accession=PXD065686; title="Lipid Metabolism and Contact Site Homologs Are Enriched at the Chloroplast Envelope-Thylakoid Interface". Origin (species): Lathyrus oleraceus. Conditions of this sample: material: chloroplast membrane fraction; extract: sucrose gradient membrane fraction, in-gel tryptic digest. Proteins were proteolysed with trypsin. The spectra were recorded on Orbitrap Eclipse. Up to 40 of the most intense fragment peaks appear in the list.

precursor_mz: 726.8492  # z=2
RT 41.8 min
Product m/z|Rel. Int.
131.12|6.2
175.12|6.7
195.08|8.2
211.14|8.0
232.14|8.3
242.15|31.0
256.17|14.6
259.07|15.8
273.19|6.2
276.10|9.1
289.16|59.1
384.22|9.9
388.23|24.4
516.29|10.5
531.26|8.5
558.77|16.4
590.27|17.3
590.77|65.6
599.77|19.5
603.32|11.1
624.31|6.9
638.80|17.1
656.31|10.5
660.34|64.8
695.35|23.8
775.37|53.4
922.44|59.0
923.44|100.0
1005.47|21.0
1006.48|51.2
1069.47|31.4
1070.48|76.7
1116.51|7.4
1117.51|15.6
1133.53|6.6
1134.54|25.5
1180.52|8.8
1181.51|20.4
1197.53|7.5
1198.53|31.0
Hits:
1) AAIQM[Oxidation]FDGSQVGGR	confident, 99%
Chemical formula: C60H97N19O21S
Calculated mass: 1451.6827 Da
Mass error: +0.8 ppm
Intensity explained: 47%
Bond coverage: 11 of 13
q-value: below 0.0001
Precursor neutral mass: 1451.684 Da
Order not shown by the fragments: A1-I3
Explained peaks: {"175.12": "y1", "232.14": "y2", "289.16": "y3", "388.23": "y4", "516.29": "y5", "603.32": "y6", "660.34": "y7", "775.37": "y8", "922.44": "y9", "1069.47": "y10", "1197.53": "y11", "256.17": "b3", "384.22": "b4", "531.26": "b5", "1005.47": "y10-CH4SO", "1133.53": "y11-CH4SO", "1180.52": "y11-NH3", "590.27": "y11-H2O++", "242.15": "internal IQ", "276.10": "internal QM[Oxidation]"}